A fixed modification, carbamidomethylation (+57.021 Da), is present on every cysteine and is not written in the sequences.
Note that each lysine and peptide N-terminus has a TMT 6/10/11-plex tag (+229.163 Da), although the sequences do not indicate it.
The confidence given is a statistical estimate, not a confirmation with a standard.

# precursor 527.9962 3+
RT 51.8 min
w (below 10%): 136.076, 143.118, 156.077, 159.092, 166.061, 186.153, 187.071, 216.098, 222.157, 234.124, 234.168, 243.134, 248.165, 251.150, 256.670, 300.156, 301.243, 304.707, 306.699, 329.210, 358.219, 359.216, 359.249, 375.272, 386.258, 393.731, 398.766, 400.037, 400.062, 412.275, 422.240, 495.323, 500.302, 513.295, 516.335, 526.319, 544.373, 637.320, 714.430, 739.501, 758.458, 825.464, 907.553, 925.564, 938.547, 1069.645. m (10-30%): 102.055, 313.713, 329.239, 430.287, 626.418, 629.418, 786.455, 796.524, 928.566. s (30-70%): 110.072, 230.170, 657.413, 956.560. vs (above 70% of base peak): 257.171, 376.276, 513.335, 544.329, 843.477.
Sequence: VTNIEGLLHK
Confidence: 99%
Also possible: none
Modified residues: only the fixed ones
Precursor mass error: +0.8 ppm
Intensity explained: 91%
Cleavages seen: 9 of 9
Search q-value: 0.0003
From protein: Copper-transporting ATPase 1 (Atp7a, P70705)
Residues: 1115-1124
Measured neutral mass: 1580.967 Da
Stretches of unproven order: none
Annotated peaks:
102.06	imm E
110.07	imm H
187.07	int EG
216.10	int TN
230.17	tag ion
243.13	int IE
251.15	int LH
257.17	y2^2+
300.16	int IEG
301.24	a1
313.71	y3^2+
329.24	b1
359.25	y1-NH3
376.28	y1
398.77	y5^2+
412.28	b2-H2O
430.29	b2
495.32	y2-H2O
513.34	y2
516.34	a3
526.32	b3-H2O
544.33	b3
626.42	y3
629.42	a4
657.41	b4
739.50	y4
758.46	a5
786.46	b5
796.52	y5
825.46	b6-H2O
843.48	b6
907.55	y6-H2O
925.56	y6
928.57	a7
938.55	b7-H2O
956.56	b7
1069.65	b8

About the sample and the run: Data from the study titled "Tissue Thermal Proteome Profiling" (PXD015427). This one is from Rattus norvegicus. Protein digestion was performed with trypsin. MS2 spectra: HCD, acquired on Q Exactive.